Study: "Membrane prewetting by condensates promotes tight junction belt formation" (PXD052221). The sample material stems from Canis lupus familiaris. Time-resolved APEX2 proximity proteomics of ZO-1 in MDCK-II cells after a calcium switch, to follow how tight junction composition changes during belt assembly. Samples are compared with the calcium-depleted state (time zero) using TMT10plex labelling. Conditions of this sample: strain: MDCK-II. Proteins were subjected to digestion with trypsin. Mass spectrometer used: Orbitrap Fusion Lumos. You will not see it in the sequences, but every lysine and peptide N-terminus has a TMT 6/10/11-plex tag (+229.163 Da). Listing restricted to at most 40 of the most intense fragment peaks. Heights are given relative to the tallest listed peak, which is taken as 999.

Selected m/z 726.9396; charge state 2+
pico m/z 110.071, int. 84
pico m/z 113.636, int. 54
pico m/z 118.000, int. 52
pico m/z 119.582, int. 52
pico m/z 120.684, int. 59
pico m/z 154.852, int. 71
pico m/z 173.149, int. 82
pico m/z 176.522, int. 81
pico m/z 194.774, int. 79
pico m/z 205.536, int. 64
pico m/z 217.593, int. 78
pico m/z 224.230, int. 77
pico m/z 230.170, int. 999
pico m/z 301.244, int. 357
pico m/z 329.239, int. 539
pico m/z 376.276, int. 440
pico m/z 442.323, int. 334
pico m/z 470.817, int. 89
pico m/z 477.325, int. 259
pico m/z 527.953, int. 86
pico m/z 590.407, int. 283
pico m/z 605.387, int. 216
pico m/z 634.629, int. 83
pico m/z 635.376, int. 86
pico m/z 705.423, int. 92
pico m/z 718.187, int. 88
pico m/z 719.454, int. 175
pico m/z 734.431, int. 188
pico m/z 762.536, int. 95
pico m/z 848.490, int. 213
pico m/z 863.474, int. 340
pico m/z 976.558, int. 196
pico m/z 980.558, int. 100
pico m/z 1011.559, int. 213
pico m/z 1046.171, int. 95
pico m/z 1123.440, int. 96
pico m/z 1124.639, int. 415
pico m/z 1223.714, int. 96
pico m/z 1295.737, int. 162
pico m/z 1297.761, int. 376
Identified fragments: 230.170 (tag ion), 301.244 (a1), 329.239 (b1), 376.276 (y1), 442.323 (b2), 477.325 (y2), 590.407 (y3), 605.387 (b3), 719.454 (y4), 734.431 (b4), 848.490 (y5), 863.474 (b5), 976.558 (b6), 1011.559 (y6), 1124.639 (y7)
Top candidate: VLYEELTK [secure, 99%]
Modified residues: only the fixed ones
Monoisotopic mass: 1451.8641 Da
Precursor error: +0.4 ppm
Bond coverage: 7 of 7
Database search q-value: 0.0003
Protein: Nucleotide binding oligomerization domain containing 1 (NOD1, A0A8C0MMG7)
Position in protein: 1005-1012
Organism: Canis lupus